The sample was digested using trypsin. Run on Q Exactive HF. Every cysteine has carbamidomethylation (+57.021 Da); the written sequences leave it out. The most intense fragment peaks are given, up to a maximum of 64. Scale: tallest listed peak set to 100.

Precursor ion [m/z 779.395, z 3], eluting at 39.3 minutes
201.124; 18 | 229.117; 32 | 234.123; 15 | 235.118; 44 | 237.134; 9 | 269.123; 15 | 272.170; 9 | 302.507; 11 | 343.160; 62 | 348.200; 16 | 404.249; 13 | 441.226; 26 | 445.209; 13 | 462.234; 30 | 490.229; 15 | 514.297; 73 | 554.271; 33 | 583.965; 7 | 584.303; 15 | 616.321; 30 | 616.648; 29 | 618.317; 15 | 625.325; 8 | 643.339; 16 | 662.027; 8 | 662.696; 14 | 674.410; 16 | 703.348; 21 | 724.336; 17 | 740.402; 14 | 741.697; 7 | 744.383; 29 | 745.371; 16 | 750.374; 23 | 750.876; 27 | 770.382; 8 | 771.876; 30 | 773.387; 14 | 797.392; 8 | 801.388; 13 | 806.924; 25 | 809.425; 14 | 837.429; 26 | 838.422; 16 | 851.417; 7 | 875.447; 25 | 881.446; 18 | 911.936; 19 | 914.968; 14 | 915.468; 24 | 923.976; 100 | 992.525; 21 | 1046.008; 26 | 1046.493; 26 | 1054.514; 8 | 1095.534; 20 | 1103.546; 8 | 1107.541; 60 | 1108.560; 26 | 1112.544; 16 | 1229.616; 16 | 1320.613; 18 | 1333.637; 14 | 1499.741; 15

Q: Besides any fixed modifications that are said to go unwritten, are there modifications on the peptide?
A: Negative.

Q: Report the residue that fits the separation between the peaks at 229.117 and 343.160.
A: Taking the difference yields 114.043, in agreement with asparagine (N), residue mass 114.043.

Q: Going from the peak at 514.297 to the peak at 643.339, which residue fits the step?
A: Between the peaks lies a gap of 129.042, matching glutamate (E), for which the residue mass is 129.043.

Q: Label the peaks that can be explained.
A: 514.297: y5+; 643.339: y6+; 744.383: y7+; 881.446: y8+; 441.226: y8++; 1107.541: y10+; 554.271: y10++; 618.317: y11++; 1499.741: y13+; 750.374: y13++; 806.924: y14++; 875.447: y15++; 923.976: y16++; 1054.514: y18++; 741.697: y19+++; 229.117: b2+; 343.160: b3+; 490.229: b4+; 724.336: b6+; 837.429: b7+; 1229.616: b10+; 911.936: b15++; 1046.008: b18++; 1095.534: b19++; 625.325: y6-H2O+; 914.968: y16-H2O++; 915.468: y16-NH3++; 838.422: b14-H2O++; 201.124: a2+; 462.234: a4+; 809.425: a7+; 773.387: prec-H2O+++; 235.118: internal-PH; 269.123: internal-PGN; 348.200: internal-PHI; 740.402: internal-PHITYK; 750.876: y13++ isotope

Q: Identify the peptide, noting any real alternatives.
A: LDNFPHITYKPEHTEPGNVK
How sure: firm
Close rivals: -